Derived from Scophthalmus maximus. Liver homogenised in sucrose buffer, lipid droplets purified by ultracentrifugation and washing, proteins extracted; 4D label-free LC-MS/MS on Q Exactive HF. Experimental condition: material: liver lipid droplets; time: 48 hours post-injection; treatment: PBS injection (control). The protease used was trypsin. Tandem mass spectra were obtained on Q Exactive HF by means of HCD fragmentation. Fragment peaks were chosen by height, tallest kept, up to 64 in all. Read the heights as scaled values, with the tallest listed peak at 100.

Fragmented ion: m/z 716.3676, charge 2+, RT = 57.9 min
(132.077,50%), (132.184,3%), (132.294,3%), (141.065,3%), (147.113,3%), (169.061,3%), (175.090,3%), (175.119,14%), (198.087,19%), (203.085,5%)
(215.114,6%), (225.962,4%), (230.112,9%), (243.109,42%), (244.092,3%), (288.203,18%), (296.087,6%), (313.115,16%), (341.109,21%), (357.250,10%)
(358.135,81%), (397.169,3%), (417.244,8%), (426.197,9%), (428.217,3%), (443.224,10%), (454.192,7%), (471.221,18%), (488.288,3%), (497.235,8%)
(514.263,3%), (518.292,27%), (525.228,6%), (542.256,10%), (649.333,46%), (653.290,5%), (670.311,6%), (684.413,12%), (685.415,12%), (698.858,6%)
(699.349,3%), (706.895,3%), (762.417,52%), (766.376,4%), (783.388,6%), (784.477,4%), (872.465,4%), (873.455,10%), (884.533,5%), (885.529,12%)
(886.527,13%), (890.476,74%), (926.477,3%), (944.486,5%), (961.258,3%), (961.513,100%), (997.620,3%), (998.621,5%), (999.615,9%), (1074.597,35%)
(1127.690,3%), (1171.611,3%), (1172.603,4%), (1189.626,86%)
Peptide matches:
* [Carbamidomethyl]-GQDLAQLMTEIR 25%
Observed mass: 1430.721 Da
Matched peaks: 175.119 [y1], 215.114 [a2], 243.109 [b2], 244.092 [internal QD], 288.203 [y2], 341.109 [b3-NH3], 358.135 [b3], 417.244 [y3], 428.217 [internal QDLA], 443.224 [a4], 454.192 [b4-NH3], 471.221 [b4], 514.263 [a5], 518.292 [y4], 525.228 [b5-NH3], 542.256 [b5], 649.333 [y5], 653.290 [b6-NH3], 670.311 [b6], 762.417 [y6], 766.376 [b7-NH3], 872.465 [y7-H2O], 873.455 [y7-NH3], 890.476 [y7], 944.486 [y8-NH3], 961.513 [y8], 1074.597 [y9], 1171.611 [y10-H2O], 1172.603 [y10-NH3], 1189.626 [y10]